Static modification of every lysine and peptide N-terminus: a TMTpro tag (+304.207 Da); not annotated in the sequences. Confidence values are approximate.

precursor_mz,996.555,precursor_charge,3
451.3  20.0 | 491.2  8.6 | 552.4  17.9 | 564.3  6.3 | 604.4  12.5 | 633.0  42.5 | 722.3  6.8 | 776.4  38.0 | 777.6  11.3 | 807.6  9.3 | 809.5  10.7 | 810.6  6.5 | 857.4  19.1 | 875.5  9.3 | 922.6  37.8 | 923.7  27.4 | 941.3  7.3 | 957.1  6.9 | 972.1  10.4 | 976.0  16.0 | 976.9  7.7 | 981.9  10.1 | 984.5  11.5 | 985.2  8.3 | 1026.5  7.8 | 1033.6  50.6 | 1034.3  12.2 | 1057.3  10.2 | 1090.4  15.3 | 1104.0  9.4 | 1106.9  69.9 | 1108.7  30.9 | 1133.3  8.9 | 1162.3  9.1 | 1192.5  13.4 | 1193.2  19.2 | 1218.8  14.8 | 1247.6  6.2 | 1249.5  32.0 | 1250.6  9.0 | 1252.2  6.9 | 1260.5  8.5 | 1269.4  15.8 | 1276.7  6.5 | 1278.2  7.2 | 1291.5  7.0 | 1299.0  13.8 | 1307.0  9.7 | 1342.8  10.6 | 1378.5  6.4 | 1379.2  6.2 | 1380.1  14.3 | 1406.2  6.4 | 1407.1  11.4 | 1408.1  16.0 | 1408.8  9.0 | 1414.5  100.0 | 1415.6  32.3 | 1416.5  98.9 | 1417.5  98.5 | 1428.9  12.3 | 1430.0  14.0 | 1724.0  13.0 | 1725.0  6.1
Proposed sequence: SVLGDVGITEVFSDRADLSGITK (99%)
Mods: only the fixed ones
Molecular formula: C119[13C]14H221N29[15N]4O43
Calculated mass: 2986.6472 Da
Intensity explained: 49%
Bonds covered: 16 of 22
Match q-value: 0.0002
From protein: Alpha-1-antiproteinase (SERPINA1, P34955)
Protein positions: 323-345
Taxon: Bos taurus
Observed mass: 2986.643 Da
Stretches of unproven order: G4-D5, G7-I8, T9-V11, F12-D14
Interpreted peaks: {"y1": 451.3, "b2": 491.2, "y2": 552.4, "b3": 604.4, "y9++": 633.0, "y4": 722.3, "b5": 776.4, "b5 M+1": 777.6, "y12++": 807.6, "y5": 809.5, "y5 M+1": 810.6, "y13++ or b6-H2O": 857.4, "b6": 875.5, "y6": 922.6, "y6 M+1": 923.7, "y15++": 972.1, "b16++": 976.0, "b17++": 1033.6, "y17++": 1057.3, "b18++": 1090.4, "y18++": 1106.9, "y8": 1108.7, "b20++": 1162.3, "y20++": 1192.5, "b21++": 1218.8, "y21++": 1249.5, "b22++": 1269.4, "y22++": 1299.0, "b14": 1724.0, "b14 M+1": 1725.0}

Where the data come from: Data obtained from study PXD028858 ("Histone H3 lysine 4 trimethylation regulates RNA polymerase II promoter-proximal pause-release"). Taxonomy: Mus musculus. The sample: strain: E14 embryonic stem cells, DPY30-mAID; material: cells; extract: immunoprecipitate; mixed conditions: vehicle (DMSO) 0 h and auxin 8 h; anti-RNA polymerase II and IgG control pull-downs. The proteins underwent trypsin digestion. Spectra were recorded on Orbitrap Fusion Lumos using CID fragmentation. Fragment m/z values are accurate only to about 0.5.